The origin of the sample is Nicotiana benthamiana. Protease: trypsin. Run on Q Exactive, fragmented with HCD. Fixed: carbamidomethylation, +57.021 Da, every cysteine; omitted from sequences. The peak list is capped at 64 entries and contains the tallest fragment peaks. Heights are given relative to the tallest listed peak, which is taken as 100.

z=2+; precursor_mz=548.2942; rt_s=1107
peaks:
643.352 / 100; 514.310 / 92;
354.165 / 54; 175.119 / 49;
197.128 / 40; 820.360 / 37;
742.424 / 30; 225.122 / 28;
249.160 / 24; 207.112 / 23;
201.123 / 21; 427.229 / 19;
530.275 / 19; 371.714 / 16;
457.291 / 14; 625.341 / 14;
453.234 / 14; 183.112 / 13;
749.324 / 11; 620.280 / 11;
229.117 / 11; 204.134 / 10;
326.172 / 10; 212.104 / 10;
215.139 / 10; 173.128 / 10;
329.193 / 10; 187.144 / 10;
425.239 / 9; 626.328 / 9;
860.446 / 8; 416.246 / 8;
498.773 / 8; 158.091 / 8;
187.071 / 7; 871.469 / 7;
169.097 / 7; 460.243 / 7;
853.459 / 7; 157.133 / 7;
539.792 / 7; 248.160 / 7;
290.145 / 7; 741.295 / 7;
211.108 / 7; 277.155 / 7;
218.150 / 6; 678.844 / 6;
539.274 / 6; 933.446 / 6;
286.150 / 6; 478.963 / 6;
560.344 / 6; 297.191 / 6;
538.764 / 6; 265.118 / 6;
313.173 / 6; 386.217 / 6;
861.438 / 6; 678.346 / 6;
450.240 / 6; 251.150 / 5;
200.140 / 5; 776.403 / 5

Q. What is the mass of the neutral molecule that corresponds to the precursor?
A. (m/z − 1.00728) × 2 = 1094.574 Da.

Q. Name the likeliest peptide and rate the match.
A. {"[Gln->pyro-Glu]-QIEVEGPRGK": 0.99}

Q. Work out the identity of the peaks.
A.
- 187.071: internal-EG
- 197.128: a2
- 201.123: internal-EV-CO
- 204.134: y2
- 207.112: b2-H2O
- 211.108: internal-EV-H2O
- 225.122: b2
- 229.117: internal-EV
- 313.173: y6-H2O++
- 326.172: a3
- 354.165: b3
- 371.714: y7++
- 425.239: a4
- 427.229: y8-H2O++
- 453.234: b4
- 457.291: y4
- 514.310: y5
- 625.341: y6-H2O
- 626.328: y6-NH3
- 643.352: y6
- 742.424: y7
- 853.459: y8-H2O
- 871.469: y8